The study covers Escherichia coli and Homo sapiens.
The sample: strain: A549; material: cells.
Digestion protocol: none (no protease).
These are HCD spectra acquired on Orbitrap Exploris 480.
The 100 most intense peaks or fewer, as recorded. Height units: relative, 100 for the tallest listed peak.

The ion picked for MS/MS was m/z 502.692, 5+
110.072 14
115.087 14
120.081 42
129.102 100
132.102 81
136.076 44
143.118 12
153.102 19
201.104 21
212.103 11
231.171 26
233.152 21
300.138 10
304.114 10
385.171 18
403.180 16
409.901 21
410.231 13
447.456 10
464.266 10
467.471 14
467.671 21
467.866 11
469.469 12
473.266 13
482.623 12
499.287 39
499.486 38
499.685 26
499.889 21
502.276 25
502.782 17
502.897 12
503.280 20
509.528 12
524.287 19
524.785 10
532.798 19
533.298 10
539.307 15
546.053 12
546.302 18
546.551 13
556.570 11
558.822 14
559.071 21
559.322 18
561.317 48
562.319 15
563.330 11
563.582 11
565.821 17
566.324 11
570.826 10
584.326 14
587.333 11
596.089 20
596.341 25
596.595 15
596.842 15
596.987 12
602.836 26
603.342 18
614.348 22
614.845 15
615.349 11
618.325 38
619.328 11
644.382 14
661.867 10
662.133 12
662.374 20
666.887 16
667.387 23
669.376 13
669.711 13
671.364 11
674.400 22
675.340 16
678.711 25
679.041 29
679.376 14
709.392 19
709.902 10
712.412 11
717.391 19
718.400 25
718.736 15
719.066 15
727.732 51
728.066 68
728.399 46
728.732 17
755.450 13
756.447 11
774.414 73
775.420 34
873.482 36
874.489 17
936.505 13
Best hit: KFRLNLYELKEGRQIKPYTL
Confidence: 90%
Mods: none | Molecular formula: C117H189N31O30 | Calculated mass: 2508.4217 Da | Intensity explained: 25% | Bonds covered: 5 of 19 | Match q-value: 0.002 | From protein: Proteasome subunit beta type-3 (PSMB3, P49720) | Position in protein: 68-87 | Taxon: Homo sapiens | Order not shown by the fragments: K1-E8, E11-Y18
Ion assignments: y(1) = 132.102; y(2) = 233.152; y(10)^2 = 602.836; y(11)^2 = 666.887; y(12)^3 = 482.623; b(8)^2 = 532.798; b(6)-NH3 = 755.450; b(8)-NH3^2 = 524.287; b(10)-H2O^2 = 644.382; b(11)-NH3^2 = 709.392; precursor-NH3^5 = 499.287; F immonium = 120.081; Y immonium = 136.076; precursor-NH3^5+i = 499.486; precursor-NH3^5+2i = 499.685; precursor-NH3^5+3i = 499.889; b(8)-NH3^2+i = 524.785; b(8)^2+i = 533.298; y(10)^2+i = 603.342; y(11)^2+i = 667.387; b(6)-NH3+i = 756.447